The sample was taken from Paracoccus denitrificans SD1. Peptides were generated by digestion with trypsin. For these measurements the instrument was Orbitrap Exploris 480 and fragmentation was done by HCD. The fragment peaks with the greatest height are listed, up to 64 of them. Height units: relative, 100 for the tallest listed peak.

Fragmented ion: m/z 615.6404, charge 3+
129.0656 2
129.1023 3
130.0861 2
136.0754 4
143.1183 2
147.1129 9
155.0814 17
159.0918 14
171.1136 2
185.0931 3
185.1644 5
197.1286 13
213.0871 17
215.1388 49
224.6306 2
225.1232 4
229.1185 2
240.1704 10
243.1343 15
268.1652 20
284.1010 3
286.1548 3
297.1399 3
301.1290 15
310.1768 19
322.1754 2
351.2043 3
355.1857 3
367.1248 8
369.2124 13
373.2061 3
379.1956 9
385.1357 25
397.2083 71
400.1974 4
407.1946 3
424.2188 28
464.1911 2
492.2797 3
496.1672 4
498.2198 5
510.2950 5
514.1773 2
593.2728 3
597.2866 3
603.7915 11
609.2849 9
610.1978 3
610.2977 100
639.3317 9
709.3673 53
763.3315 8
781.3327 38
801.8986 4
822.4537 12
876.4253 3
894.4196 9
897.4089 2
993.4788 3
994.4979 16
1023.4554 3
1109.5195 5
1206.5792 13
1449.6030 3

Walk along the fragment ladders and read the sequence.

A precursor at m/z 615.6404 with charge 3+ means a neutral mass of 1843.899 Da.

y series | from C-terminus | start H2O + H+ (19.018):
y1 147.1129: +128.0951 = K
y2 310.1768: +163.0639 = Y
y3 424.2188: +114.0420 = N
y4 610.2977: +186.0789 = W
y5 709.3673: +99.0696 = V
y6 822.4537: +113.0864 = L/I
y8 994.4979: +172.0442 = a gap, perhaps D + G
y9 1109.5195: +115.0216 = D
y10 1206.5792: +97.0597 = P
From the last y ion to the intact peptide (MH+): 638.33 = an open gap

b series from the N-terminal end, starting value H+ (1.007):
b2 243.1343: +242.1270 = a gap, perhaps E + L/I, or K + N
b4 397.2083: +154.0740 = a gap, perhaps G + P
b5 510.2950: +113.0867 = L/I
b6 639.3317: +129.0367 = E
b ion 1023.4554: +384.1237 = an open gap

These singly charged ions give only part of the sequence: {242.1270}{154.0740}LEPD{172.0442}LVWNYK. Leu and Ile weigh the same, so both are written L.

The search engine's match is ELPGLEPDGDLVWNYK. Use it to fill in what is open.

242.1270: EL, 242.127 by calculation
154.0740: PG, 154.074 by calculation
172.0442: GD, 172.048 by calculation
Its calculated mass is 1843.899 Da, and the precursor gives 1843.899.

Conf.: high
Peak annotations:
y1 147.1129
y2 310.1768
y3 424.2188
y4 610.2977
y5 709.3673
y5++ 355.1857
y6 822.4537
y8 994.4979
y9 1109.5195
y10 1206.5792
y10++ 603.7915
y14++ 801.8986
b2 243.1343
b4 397.2083
b5 510.2950
b6 639.3317
b10 1023.4554
y1-H2O 129.1023
y1-NH3 130.0861
y3-NH3 407.1946
y4-NH3 593.2728
y4-NH3++ 297.1399
b2-H2O 225.1232
b3-H2O 322.1754
b4-H2O 379.1956
b5-H2O 492.2797
a2 215.1388
a4 369.2124
internal-GL-CO 143.1183
internal-PG 155.0814
internal-GL 171.1136
internal-PD-CO 185.0931
internal-PD 213.0871
internal-DL 229.1185
internal-LPG 268.1652
internal-VW 286.1548
internal-WN 301.1290
internal-PDGD 385.1357
internal-VWN 400.1974
internal-WNY 464.1911
internal-PDGDL 498.2198
internal-PDGDLV 597.2866
internal-PGLEPD 609.2849
imm. Y 136.0754
imm. W 159.0918